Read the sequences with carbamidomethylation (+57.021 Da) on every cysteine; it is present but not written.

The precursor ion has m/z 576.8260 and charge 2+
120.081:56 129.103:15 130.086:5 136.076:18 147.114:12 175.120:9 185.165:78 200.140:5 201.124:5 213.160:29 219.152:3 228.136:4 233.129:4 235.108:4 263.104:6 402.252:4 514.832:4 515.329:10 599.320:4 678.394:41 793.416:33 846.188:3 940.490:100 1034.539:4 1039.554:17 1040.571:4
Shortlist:
  IVFDYLNIR (firm, 99%)
Modified residues: none; Intensity explained: 87%; Cleavages seen: 7 of 8; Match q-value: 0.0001
What each peak is:
120.08  immonium F
136.08  immonium Y
175.12  y1
185.17  a2
200.14  int(LN-CO)
213.16  b2
228.14  int(LN)
235.11  int(FD-CO)
263.10  int(FD)
402.25  y3
515.33  y4
678.39  y5
793.42  y6
940.49  y7
1039.55  y8

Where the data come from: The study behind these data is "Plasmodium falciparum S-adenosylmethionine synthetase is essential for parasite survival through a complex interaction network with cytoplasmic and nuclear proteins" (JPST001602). The protein sample was treated with trypsin for digestion. Precursors were fragmented using HCD.